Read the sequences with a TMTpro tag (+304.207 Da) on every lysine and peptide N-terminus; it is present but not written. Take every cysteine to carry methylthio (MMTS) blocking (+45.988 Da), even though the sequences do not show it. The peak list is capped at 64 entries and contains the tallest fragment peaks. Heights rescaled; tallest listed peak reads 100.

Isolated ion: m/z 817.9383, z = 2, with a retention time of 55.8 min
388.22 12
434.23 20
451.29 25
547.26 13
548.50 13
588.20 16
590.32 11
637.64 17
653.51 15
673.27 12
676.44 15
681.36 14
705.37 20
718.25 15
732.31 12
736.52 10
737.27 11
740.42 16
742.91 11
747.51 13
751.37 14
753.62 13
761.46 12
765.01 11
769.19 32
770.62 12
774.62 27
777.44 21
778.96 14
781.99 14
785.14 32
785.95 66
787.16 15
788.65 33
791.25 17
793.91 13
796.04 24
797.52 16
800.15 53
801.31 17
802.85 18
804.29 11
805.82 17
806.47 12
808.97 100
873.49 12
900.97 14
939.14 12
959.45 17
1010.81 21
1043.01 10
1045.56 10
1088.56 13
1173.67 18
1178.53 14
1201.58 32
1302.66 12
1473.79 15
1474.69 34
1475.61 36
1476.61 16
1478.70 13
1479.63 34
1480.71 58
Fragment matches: 590.32: y5+, 959.45: y8+, 1088.56: y9+, 1201.58: y10+, 434.23: b1+, 547.26: b2+, 676.44: b3+, 804.29: b4+, 1045.56: b6+, 1173.67: b7+, 1302.66: b8+, 808.97: precursor-H2O++
Proposed sequence: ELEQQLQESAR (prob. 0.99)
Modified residues: only the fixed ones | Calculated monoisotopic mass: 1633.8596 Da | Matched intensity: 21% | Cleavages seen: 7 of 10 | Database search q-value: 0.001 | Neutral mass: 1633.862 Da | Order not fixed by the main ion series: Q5-L6, S9-R11

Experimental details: Source organism: Homo sapiens. The study used BioID proximity labelling to identify proteins near the receptor tyrosine kinase ALK in neuroblastoma cells. Cells expressing inducible ALK-BirA* fusions were stimulated with ALKAL ligands with or without the ALK inhibitor lorlatinib. Biotinylated proteins were pulled down and quantified by TMT multiplexing. The sample: strain: neuroblastoma cell line expressing inducible ALK-BirA*; material: cells; extract: streptavidin pull-down of biotinylated proteins. Protease for the digest: trypsin. Spectra from Orbitrap Fusion Lumos, fragmentation method CID. Expect fragment mass errors of up to 0.5 m/z.